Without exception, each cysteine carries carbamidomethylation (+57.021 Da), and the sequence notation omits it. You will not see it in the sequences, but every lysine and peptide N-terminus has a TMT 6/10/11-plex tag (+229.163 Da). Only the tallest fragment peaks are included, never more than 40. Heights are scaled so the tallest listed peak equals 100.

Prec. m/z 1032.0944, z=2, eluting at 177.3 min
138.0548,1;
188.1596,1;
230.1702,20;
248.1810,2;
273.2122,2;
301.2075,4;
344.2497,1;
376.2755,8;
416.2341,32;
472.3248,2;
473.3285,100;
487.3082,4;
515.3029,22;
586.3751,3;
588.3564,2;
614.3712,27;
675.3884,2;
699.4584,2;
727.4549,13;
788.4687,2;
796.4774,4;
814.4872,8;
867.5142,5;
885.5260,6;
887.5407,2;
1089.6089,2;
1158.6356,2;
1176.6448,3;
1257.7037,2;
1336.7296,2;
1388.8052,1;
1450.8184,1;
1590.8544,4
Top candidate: ADVVISAFGSVLSDPK (prob. 99%)
Mods: only the fixed ones | Molecular formula: C88[13C]8H157N19[15N]2O28 | Calculated monoisotopic mass: 2062.1716 Da | Mass error: +1.3 ppm | Bond coverage: 14 of 15 | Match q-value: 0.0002 | From protein: Dihydropyrimidine dehydrogenase [NADP(+)] (DPYD, Q12882) | Residues: 431-446
Explained peaks: 230.17 = tag ion, 273.21 = a1, 301.21 = b1, 376.28 = y1, 416.23 = b2, 473.33 = y2, 487.31 = a3, 515.30 = b3, 586.38 = a4, 588.36 = y3, 614.37 = b4, 675.39 = y4, 699.46 = a5, 727.45 = b5, 788.47 = y5, 796.48 = b6-18, 814.49 = b6, 867.51 = b7-18, 885.53 = b7, 887.54 = y6, 1089.61 = b9, 1158.64 = b10-18, 1176.64 = b10, 1257.70 = b11-18, 1336.73 = y11, 1388.81 = b12, 1590.85 = b14

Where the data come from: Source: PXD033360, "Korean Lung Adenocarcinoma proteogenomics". Sample organism: Homo sapiens. Experimental condition: material: lung tissue; clinical group: never-smoker lung adenocarcinoma without EGFR or ALK alteration; extract: tryptic peptides, high-pH reversed-phase fraction, global proteome; fraction: 24. The digest was prepared with trypsin. The mass spectrometer used was Q Exactive, with HCD as the fragmentation method.